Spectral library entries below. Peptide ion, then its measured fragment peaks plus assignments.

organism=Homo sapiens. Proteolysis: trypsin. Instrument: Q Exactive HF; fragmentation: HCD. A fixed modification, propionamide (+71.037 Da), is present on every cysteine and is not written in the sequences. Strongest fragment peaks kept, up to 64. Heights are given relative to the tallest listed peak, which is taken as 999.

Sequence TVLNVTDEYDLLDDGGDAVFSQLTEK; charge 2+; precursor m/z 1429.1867
(201.123,390) [b2], (228.135,242) [internal LN], (314.207,103) [b3], (327.204,156) [internal VLN], (377.204,330) [y3]
(428.250,390) [b4], (490.289,214) [y4], (509.307,138) [b5-H2O], (510.295,165) [b5-NH3], (527.320,329) [b5]
(615.419,790), (618.347,162) [y5], (705.382,552) [y6], (852.448,860) [y7], (854.421,113) [y16^2]
(855.411,108) [b8-NH3], (872.428,131) [b8], (945.499,186), (950.415,148), (951.530,256) [y8]
(952.514,98), (1022.556,418) [y9], (1029.570,297), (1035.497,103) [b9], (1063.504,142)
(1137.584,149) [y10], (1142.535,118), (1150.523,181) [b10], (1159.571,113), (1194.612,206) [y11]
(1195.595,108), (1245.613,192) [b11-H2O], (1251.623,653) [y12], (1255.627,145), (1263.616,120) [b11]
(1294.819,274), (1366.655,545) [y13], (1385.703,211), (1411.717,700), (1412.702,544)
(1420.682,142) [p-NH3^2], (1464.671,122) [y14-NH3], (1481.683,999) [y14], (1559.760,96), (1594.762,759) [y15]
(1613.840,153), (1702.832,182), (1703.825,273), (1707.845,421) [y16], (1781.995,141)
(1822.888,500) [y17], (1823.861,440), (1831.895,132), (1917.962,148), (1918.940,287)
(1985.947,425) [y18], (2032.028,155), (2103.011,107), (2115.009,178) [y19], (2213.035,115)
(2230.034,230) [y20], (2314.078,96), (2331.186,440), (2332.063,460)
Certainty: 99%

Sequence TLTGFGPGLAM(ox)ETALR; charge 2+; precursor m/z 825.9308
(120.081,619) [imm. F], (129.102,304), (130.086,94), (136.076,279), (155.081,95) [internal GP]
(173.130,87), (175.087,86), (175.119,311) [y1], (177.103,100), (183.150,113)
(187.144,582) [a2], (201.123,122), (215.139,407) [b2], (244.094,131), (249.159,106)
(283.104,131), (303.386,161), (309.119,186), (327.130,406), (355.201,111) [b4-H2O]
(359.243,99) [y3], (371.206,121), (412.218,337), (440.215,426), (460.289,100) [y4]
(472.252,141), (534.291,93), (537.782,524) [y10^2], (555.238,105), (559.285,136) [b6-H2O]
(566.294,251) [y11^2], (587.277,136), (589.326,95) [y5], (624.262,137), (642.274,114)
(672.365,128) [y6-CH4SO], (713.352,96), (734.385,102), (736.366,206) [y6], (743.406,287) [y7-CH4SO]
(796.358,87), (807.404,495) [y7], (817.430,101), (838.385,190), (878.469,142)
(896.483,999), (945.514,91), (977.505,157) [y9], (1009.557,108), (1010.563,628) [y10-CH4SO]
(1033.502,111), (1061.539,102), (1067.590,720) [y11-CH4SO], (1074.560,709) [y10], (1096.606,135)
(1131.582,759) [y11], (1211.627,150), (1214.621,140), (1271.675,231) [y13-CH4SO], (1278.652,125) [y12]
(1335.674,231) [y13], (1372.722,116) [y14-CH4SO], (1373.718,131) [y14-CH4SO isotope], (1436.729,137) [y14]
Certainty: 99%

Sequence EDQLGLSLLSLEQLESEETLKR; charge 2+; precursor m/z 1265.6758
(175.119,237) [y1], (201.123,60) [internal LS], (272.173,70), (355.125,137) [b3-H2O], (366.148,250)
(373.136,143) [b3], (385.175,63), (437.222,85), (465.218,116), (486.218,59) [b4]
(517.348,63) [y4], (525.231,123) [b5-H2O], (543.242,103) [b5], (638.314,80) [b6-H2O], (646.391,70) [y5]
(656.326,125) [b6], (700.436,499), (725.347,209) [b7-H2O], (743.356,71) [b7], (813.523,199)
(838.429,150) [b8-H2O], (856.443,102) [b8], (862.465,217) [y7], (938.008,62) [y16^2], (951.522,79) [b9-H2O]
(969.533,91) [b9], (991.508,215) [y8], (1023.064,97) [y18^2], (1029.602,135), (1038.564,60)
(1079.604,83) [y19^2], (1104.595,201) [y9], (1135.124,57) [y20-NH3^2], (1143.647,94), (1144.623,111)
(1201.592,66), (1213.187,91), (1215.658,220), (1232.650,267) [y10], (1247.650,83)
(1256.663,263) [p-H2O^2], (1343.690,61) [y11-H2O], (1361.697,476) [y11], (1378.724,146), (1474.776,323) [y12]
(1507.768,81), (1508.753,58), (1544.783,63) [y13-NH3], (1561.811,999) [y13], (1622.793,98)
(1674.896,617) [y14], (1737.828,191), (1787.982,304) [y15], (1788.959,144), (1850.912,98)
(1875.018,558) [y16], (1875.985,275), (1965.946,187), (1966.923,168), (1967.899,57)
(1988.092,81) [y17], (2045.127,264) [y18], (2065.016,104), (2065.993,109)
Certainty: 99%